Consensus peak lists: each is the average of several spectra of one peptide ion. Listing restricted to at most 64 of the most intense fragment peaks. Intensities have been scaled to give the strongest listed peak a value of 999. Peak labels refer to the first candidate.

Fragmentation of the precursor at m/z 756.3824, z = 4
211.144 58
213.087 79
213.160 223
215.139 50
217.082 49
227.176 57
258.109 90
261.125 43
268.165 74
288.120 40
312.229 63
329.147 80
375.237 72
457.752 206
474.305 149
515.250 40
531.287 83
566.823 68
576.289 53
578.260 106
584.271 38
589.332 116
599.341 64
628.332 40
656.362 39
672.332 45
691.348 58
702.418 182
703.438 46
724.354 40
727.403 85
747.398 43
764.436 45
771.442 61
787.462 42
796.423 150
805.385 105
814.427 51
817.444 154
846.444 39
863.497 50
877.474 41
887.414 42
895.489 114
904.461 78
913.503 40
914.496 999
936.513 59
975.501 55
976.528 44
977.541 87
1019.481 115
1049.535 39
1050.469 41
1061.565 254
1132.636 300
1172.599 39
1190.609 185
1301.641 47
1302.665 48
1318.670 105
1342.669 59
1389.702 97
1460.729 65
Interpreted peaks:
y4(2+): 261.125
y5: 578.260
b12(2+): 672.332
y6: 691.348
b7: 764.436
y7: 805.385
b8: 863.497
y8-NH3: 887.414
y8: 904.461
y9: 1019.481
y12: 1302.665
Suggested sequence: VSLIHVDVN(deam)YSDLYTGLIDVNLGDMQK
Est. probability: 90%
Mods: deamidation on N9
Calculated mass: 3021.5005 Da
Intensity explained: 12%
From protein: Universal stress protein A (uspA, P0AED0)
Position in protein: 34-60
Order taken from the database: V1-D7, N9-D12, L13-T15, G16-I18, D24-K27

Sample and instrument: Sample origin: Escherichia coli. Fragmentation | HCD.